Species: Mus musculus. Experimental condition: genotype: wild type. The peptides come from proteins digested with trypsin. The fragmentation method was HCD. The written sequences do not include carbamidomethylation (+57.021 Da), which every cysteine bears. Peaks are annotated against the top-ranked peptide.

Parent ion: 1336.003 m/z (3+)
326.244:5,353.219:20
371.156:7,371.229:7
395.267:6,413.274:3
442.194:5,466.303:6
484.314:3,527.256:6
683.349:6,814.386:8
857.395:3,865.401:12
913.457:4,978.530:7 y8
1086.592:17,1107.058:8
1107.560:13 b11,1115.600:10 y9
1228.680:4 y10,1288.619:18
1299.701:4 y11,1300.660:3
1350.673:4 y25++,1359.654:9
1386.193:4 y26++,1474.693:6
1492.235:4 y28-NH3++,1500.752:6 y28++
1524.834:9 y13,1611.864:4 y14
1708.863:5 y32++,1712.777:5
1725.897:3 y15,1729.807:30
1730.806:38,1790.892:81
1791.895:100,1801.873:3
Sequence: TNTSSVTTTITQATATANTANTENSPQALHNSQFLLTR
Reliability: 90%
Monoisotopic mass: 4004.9675 Da
Matched intensity: 15%
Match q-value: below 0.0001
Protein match: E3 ubiquitin-protein ligase KCMF1 (Kcmf1, Q80UY2)
Taxon: Mus musculus
Order not fixed by the main ion series: T1-V6, T7-I10, T14-E23, P26-Q27, N31-R38